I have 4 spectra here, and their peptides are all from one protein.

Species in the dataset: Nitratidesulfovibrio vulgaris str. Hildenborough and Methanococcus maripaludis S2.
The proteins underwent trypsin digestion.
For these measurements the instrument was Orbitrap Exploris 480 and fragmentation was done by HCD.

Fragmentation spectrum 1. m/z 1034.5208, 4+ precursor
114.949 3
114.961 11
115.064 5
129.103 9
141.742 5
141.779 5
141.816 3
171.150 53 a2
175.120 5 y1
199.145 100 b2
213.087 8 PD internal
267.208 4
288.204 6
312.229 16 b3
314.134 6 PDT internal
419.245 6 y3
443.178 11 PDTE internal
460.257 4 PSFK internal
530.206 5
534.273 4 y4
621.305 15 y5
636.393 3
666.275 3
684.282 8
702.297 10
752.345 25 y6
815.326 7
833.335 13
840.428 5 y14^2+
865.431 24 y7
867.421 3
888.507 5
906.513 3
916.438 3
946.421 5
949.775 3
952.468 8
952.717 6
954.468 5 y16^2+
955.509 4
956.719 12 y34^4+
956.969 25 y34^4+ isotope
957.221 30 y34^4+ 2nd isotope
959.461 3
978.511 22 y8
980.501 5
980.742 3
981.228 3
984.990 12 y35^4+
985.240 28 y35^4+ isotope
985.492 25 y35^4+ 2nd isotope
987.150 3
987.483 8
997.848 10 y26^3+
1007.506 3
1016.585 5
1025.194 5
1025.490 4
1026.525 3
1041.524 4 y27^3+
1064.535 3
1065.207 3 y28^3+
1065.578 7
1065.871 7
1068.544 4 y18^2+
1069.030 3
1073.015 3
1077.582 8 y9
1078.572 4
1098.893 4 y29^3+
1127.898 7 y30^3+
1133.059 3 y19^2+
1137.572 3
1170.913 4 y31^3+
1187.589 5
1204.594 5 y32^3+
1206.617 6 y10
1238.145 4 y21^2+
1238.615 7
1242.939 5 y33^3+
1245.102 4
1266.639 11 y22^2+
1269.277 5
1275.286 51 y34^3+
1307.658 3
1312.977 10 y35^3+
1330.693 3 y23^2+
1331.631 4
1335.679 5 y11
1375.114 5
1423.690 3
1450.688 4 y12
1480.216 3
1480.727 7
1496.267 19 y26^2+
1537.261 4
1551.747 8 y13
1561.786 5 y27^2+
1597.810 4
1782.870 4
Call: VVLPDTESTAMPSFKGPLEVEVEKTDEEVLLMSDLMR (0.99)

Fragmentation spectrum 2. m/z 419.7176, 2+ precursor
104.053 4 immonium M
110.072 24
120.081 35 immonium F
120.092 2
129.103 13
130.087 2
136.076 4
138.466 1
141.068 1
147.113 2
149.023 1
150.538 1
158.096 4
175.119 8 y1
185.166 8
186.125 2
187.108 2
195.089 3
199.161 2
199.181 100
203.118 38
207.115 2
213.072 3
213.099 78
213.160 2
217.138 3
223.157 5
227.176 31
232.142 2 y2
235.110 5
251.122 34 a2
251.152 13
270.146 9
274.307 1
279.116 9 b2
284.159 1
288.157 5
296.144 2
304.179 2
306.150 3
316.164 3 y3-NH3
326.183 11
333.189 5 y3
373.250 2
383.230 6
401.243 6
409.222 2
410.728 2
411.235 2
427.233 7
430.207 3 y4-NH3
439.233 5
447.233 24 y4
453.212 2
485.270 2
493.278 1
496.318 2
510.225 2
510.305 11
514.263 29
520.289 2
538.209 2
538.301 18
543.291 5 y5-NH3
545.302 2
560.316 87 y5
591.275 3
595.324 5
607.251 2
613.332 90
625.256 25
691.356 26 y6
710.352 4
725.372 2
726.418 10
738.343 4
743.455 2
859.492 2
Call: FMLNTGR (0.99)

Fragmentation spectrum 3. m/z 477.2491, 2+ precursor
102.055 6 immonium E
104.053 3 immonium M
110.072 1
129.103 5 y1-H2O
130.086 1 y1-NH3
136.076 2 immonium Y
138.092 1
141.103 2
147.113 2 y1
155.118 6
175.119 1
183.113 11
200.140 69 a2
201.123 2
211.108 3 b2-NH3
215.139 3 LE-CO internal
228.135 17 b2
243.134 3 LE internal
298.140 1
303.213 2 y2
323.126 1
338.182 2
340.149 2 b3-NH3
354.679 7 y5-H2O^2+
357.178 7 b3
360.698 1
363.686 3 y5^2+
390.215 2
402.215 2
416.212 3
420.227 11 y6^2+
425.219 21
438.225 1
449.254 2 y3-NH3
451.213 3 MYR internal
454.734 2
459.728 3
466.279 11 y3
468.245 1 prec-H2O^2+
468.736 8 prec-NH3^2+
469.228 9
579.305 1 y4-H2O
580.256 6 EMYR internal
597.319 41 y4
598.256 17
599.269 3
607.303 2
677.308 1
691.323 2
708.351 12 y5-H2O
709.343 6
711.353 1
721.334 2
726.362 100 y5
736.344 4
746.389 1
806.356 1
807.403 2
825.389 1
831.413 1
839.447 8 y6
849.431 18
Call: NLEMYRK (0.99)

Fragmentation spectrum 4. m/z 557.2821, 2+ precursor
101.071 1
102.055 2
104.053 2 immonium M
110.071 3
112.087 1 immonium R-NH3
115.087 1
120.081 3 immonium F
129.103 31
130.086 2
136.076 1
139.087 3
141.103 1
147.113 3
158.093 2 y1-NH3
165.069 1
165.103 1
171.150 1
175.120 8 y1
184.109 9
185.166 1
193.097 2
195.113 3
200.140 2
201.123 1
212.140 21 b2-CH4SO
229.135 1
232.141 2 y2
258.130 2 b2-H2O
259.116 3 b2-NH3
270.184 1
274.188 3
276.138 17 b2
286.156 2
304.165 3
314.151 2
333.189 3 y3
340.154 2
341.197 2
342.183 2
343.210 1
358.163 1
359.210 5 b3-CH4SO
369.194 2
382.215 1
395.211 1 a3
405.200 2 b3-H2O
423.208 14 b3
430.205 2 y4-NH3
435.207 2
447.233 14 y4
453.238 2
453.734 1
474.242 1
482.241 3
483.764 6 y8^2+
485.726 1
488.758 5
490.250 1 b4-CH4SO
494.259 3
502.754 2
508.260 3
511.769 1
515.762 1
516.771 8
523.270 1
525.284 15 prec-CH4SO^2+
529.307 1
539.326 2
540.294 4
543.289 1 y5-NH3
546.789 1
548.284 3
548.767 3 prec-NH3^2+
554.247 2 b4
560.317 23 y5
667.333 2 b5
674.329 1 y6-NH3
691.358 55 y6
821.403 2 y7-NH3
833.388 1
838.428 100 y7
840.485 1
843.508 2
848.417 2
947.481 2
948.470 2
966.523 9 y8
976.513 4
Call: M(ox)KFMLNTGR (0.99)

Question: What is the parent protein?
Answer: Tungsten containing formylmethanofuran dehydrogenase, subunit D (fwdD, Q6LXU9, Methanococcus maripaludis).

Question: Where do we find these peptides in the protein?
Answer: MKFMLNTGR (1-9), FMLNTGR (3-9), NLEMYRK (22-28), VVLPDTESTAMPSFKGPLEVEVEKTDEEVLLMSDLMR (87-123).

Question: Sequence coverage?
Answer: That is 53 of 128 residues, so 41%.